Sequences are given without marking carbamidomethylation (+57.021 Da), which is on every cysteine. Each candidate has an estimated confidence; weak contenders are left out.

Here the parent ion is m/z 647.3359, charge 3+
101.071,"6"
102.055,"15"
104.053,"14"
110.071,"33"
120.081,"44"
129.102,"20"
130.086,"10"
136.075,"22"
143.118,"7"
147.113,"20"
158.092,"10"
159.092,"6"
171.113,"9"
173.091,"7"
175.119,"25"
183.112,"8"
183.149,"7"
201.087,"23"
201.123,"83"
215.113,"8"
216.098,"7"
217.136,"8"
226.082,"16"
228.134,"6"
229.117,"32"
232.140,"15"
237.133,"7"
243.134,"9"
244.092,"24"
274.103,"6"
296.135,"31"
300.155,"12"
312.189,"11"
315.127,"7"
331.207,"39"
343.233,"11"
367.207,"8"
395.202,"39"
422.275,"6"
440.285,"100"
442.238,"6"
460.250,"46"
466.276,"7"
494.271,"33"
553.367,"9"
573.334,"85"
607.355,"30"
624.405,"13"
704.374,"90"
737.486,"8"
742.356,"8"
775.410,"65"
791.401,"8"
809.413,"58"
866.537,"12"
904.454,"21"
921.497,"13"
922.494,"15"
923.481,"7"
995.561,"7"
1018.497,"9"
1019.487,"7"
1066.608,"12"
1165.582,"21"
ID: TGHVVLSDINEAMLEVGR
Certainty: 99%
Runners-up: none in contention
Chemical formula: C82H138N24O28S | Monoisotopic mass: 1938.9833 Da | Bond coverage: 14 of 17 | Stretches of unproven order: T1-H3, S7-D8
Annotated peaks: imm. E 102.055; imm. M 104.053; imm. H 110.071; y1-NH3 158.092; int EA-CO 173.091; y1 175.119; int LS-H2O 183.112; int EA 201.087; int LS 201.123; y2-NH3 215.113; int NE-CO 216.098; int NE-H2O 226.082; int IN 228.134; int DI 229.117; y2 232.140; int HV 237.133; int LE 243.134; int NE 244.092; b3 296.135; int NEA 315.127; y3 331.207; a4 367.207; b4 395.202; y4-H2O 442.238; y4 460.250; a5 466.276; b5 494.271; y5 573.334; b6 607.355; y6 704.374; y7 775.410; b8-H2O 791.401; b8 809.413; y8 904.454; b9 922.494; y9 1018.497; b11 1165.582

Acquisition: Proteolysis: trypsin. Instrument = Q Exactive. Fragments with a clear isotope pattern were recalculated as singly charged ions.